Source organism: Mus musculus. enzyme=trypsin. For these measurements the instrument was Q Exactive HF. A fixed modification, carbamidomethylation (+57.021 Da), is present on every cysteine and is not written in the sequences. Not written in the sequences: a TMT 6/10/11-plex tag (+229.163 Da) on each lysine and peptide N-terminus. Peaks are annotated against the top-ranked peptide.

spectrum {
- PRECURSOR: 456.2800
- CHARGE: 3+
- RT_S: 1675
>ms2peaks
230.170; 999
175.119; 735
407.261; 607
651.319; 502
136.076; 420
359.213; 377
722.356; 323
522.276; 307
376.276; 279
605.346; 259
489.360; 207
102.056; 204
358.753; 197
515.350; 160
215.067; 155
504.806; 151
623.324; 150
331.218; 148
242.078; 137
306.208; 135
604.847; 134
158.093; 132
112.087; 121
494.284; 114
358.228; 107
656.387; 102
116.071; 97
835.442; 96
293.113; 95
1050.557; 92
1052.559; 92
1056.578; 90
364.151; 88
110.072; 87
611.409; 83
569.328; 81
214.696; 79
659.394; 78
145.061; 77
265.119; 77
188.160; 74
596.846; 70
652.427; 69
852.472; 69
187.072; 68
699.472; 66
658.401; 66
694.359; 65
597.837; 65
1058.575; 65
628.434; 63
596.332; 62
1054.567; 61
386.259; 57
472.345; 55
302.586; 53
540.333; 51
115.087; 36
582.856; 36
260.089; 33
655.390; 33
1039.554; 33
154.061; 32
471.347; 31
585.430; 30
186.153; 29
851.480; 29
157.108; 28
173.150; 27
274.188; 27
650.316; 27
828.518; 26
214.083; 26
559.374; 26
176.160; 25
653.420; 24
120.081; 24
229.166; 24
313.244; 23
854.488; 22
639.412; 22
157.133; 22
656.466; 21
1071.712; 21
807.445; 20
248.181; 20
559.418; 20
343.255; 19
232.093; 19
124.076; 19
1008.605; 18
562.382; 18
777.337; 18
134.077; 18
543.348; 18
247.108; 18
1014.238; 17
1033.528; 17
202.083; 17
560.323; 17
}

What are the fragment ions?
175.119 y1 +R, 358.753 y4^2 +ALK, 1008.605 y6 +YE, 504.806 y6^2, 359.213 b1 +E, 522.276 b2 +Y, 651.319 b3 +E, 722.356 b4 +A, 835.442 b5 +L, 157.108 y1-H2O, 158.093 y1-NH3, 515.350 y2-NH3, 628.434 y3-NH3, 699.472 y4-NH3, 828.518 y5-NH3, 331.218 a1, 494.284 a2, 623.324 a3, 694.359 a4, 807.445 a5, 364.151 internal YEA, 102.056 imm E, 112.087 imm R-NH3, 136.076 imm Y, 230.170 whole tag

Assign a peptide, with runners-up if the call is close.
EYEALKR
Confidence: 0.90
Also possible: none in contention